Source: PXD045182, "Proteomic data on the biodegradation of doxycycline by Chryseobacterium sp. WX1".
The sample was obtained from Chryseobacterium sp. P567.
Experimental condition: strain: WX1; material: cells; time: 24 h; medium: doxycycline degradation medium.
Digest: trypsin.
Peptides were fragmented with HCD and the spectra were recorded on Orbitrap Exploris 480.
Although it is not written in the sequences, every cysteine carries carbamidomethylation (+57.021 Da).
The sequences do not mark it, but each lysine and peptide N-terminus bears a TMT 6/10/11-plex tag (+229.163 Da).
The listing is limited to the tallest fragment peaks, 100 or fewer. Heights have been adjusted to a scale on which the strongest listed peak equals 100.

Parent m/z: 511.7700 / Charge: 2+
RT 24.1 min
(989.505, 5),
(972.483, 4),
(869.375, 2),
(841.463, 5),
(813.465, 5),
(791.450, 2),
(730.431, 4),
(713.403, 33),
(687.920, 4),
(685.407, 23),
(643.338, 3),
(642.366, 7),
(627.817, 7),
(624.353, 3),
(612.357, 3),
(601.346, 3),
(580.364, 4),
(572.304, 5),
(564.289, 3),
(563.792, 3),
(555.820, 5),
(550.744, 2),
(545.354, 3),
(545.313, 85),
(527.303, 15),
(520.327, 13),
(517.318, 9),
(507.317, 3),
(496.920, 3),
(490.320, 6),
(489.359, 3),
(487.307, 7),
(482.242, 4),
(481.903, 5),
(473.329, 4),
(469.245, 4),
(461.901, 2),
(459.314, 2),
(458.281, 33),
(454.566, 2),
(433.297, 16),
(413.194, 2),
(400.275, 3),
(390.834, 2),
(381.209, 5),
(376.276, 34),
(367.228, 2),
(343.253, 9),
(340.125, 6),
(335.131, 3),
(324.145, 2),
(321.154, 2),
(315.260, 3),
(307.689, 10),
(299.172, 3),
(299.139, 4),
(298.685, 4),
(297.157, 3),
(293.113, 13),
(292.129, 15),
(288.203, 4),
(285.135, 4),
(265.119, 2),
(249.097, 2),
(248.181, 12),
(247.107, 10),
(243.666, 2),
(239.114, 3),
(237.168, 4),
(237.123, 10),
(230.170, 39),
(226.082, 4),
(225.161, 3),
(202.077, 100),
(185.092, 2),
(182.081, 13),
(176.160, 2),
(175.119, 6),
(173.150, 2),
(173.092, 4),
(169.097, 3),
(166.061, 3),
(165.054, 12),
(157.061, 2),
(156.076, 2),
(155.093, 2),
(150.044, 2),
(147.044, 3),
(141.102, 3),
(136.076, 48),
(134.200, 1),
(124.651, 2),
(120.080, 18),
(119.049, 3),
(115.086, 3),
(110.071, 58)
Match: IDSPAQY, 99%
Mods: only the fixed ones | Molecular formula: C43[13C]4H72N9[15N]O15 | Monoisotopic mass: 1021.5283 Da | Precursor mass error: -2.8 ppm | Matched intensity: 41% | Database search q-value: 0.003
Peak identities:
136.076  immonium Y
182.081  y_1
230.170  intact tag
292.129  y_2-18
293.113  y_2-17
297.157  int(PAQ)
315.260  a_1
343.253  b_1
458.281  b_2
517.318  a_3
527.303  b_3-18
545.313  b_3
624.353  b_4-18
642.366  b_4
685.407  a_5
713.403  b_5
813.465  a_6
841.463  b_6